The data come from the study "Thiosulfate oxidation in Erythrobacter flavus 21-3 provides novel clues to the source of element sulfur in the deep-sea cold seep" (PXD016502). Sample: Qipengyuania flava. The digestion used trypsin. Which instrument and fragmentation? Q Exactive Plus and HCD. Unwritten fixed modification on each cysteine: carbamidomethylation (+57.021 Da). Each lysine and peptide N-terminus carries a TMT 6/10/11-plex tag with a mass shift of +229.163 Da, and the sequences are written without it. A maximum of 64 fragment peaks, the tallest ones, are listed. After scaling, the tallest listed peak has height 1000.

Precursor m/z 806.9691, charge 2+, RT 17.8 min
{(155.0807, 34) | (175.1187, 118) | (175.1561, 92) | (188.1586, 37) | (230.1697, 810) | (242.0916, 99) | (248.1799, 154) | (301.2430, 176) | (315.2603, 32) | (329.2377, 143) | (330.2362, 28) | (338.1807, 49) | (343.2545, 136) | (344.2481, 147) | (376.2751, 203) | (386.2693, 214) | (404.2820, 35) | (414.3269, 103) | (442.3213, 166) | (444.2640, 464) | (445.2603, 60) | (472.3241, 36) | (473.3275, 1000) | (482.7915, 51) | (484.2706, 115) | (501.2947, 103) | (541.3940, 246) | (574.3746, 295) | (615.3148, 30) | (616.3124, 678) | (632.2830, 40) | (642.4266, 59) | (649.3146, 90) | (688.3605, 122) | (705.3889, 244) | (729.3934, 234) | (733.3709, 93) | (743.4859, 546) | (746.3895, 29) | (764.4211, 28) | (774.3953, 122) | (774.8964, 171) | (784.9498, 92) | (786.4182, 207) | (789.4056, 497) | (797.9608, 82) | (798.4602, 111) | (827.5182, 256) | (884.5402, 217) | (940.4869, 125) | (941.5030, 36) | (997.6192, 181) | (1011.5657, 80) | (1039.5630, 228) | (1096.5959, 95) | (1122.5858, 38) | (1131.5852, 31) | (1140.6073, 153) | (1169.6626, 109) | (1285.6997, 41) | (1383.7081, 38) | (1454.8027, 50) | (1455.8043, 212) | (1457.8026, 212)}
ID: VDGDLGPGVTPK
How sure: high
Could also be: -
Elemental formula: C66[13C]8H123N15[15N]2O22; Monoisotopic mass: 1611.9238 Da; Error: -0.1 ppm; Intensity explained: 54%; Bond coverage: 9 of 11; Species: Qipengyuania flava
Fragment assignments: 376.2751 (y1), 473.3275 (y2), 574.3746 (y3), 827.5182 (y6), 884.5402 (y7), 997.6192 (y8), 1169.6626 (y10), 329.2377 (b1), 444.2640 (b2), 616.3124 (b4), 729.3934 (b5), 786.4182 (b6), 940.4869 (b8), 1039.5630 (b9), 1140.6073 (b10), 1122.5858 (b10-H2O), 301.2430 (a1), 1011.5657 (a9), 797.9608 (parent-H2O^2), 798.4602 (parent-NH3^2), 155.0807 (int. GP), 230.1697 (cleaved tag)